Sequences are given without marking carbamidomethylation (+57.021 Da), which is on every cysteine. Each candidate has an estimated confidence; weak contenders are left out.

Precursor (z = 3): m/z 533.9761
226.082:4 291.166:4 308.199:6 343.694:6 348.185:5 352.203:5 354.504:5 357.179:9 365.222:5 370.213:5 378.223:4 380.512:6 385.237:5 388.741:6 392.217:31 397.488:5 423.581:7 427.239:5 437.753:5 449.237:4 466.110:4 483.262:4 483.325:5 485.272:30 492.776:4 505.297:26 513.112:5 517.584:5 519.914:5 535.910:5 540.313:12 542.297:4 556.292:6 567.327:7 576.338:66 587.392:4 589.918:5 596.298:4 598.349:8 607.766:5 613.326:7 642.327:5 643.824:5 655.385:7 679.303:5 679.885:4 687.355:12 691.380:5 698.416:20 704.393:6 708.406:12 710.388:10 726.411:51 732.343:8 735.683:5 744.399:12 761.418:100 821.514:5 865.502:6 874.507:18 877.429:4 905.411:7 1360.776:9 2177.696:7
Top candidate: IQKGEGLIGQAITSGK
Assignment confidence: almost certain, 99%
Other contenders: none close
Precursor mass error: +4.6 ppm | Matched intensity: 59% | Measured neutral mass: 1598.906 Da | Residues whose order the peaks leave open: I1-Q2, K3-G6, S14-K16
What each peak is:
m/z 291.166: y3
m/z 392.217: y4
m/z 505.297: y5
m/z 576.338: y6
m/z 704.393: y7
m/z 761.418: y8
m/z 874.507: y9
m/z 437.753: y9++
m/z 679.885: y14++
m/z 613.326: b6
m/z 726.411: b7
m/z 655.385: b13++
m/z 687.355: y7-NH3
m/z 343.694: y7-H2O++
m/z 744.399: y8-NH3
m/z 596.298: b6-NH3
m/z 708.406: b7-H2O
m/z 698.416: a7
m/z 357.179: internal GEGL

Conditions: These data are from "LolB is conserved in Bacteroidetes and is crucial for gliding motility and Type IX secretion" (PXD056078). Material from Flavobacterium johnsoniae was analysed. Protein digestion was performed with trypsin. Run on timsTOF Pro.